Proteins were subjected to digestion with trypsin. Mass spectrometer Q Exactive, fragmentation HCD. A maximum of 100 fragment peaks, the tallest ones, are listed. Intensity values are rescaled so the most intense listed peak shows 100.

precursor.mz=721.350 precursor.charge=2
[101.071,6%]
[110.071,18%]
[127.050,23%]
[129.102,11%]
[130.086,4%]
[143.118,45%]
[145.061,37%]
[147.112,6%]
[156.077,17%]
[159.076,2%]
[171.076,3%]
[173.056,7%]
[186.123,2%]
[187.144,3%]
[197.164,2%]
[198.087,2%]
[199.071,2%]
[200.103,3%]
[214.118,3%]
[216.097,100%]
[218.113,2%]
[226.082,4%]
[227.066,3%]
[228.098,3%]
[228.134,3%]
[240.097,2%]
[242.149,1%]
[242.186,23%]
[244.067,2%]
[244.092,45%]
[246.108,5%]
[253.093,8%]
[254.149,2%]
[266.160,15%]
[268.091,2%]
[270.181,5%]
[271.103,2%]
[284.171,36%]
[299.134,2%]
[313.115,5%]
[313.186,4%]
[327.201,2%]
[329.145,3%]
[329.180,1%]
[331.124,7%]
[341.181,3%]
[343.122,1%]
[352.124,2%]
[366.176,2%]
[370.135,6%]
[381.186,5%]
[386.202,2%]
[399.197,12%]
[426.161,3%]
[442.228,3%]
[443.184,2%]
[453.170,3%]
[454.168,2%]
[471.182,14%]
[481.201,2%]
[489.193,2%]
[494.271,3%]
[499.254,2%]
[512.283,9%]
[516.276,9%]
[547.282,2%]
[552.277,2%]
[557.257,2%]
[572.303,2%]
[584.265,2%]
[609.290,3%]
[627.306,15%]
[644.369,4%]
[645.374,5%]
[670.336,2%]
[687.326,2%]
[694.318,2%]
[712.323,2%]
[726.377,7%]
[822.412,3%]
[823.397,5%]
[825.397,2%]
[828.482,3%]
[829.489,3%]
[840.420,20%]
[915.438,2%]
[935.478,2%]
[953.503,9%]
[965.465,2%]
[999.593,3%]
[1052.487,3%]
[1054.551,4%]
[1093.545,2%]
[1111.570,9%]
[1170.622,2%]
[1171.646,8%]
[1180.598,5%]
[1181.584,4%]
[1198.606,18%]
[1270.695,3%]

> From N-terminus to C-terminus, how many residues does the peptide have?
13 residues.

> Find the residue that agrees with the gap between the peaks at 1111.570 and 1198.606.
The interval measures 87.036 and matches serine (S), residue mass 87.032.

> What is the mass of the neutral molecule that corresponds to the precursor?
Using (m/z − 1.00728) × 2, the mass is 1440.685 Da.

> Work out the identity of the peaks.
147.112  y1 +K
284.171  y2 +H
399.197  y3 +D
512.283  y4 +I
627.306  y5 +D
726.377  y6 +V
840.420  y7 +N
953.503  y8 +I
1054.551  y9 +T
1111.570  y10 +G
1198.606  y11 +S
173.056  b1 +(cam)-D
244.092  b2 +A
331.124  b3 +S
489.193  b5 +GT
129.102  y1-H2O
130.086  y1-NH3
266.160  y2-H2O
381.186  y3-H2O
494.271  y4-H2O
822.412  y7-H2O
823.397  y7-NH3
547.282  y10-H2O²⁺
1180.598  y11-H2O
1181.584  y11-NH3
226.082  b2-H2O
313.115  b3-H2O
370.135  b4-H2O
471.182  b5-H2O
584.265  b6-H2O
145.061  a1
216.097  a2
159.076  int. AS
186.123  int. NV-CO
214.118  int. NV
228.098  int. SGT-H2O
228.134  int. IN
246.108  int. SGT
253.093  int. DH
327.201  int. INV
329.145  int. NVD
329.180  int. TIN
366.176  int. IDH
386.202  int. GTIN
442.228  int. INVD
481.201  int. DIDH
110.071  H immonium

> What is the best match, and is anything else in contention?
{"(cam)-DASGTINVDIDHK": "fairly high"}

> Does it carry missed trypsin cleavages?
Zero.

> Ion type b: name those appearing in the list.
b1, b2, b3 and b5.

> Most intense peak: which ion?
The peak at m/z 216.097 belongs to a2, i.e. the first 2 residues (DA), charge 1+, minus CO.

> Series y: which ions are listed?
y1, y2, y3, y4, y5, y6, y7, y8, y9, y10 and y11.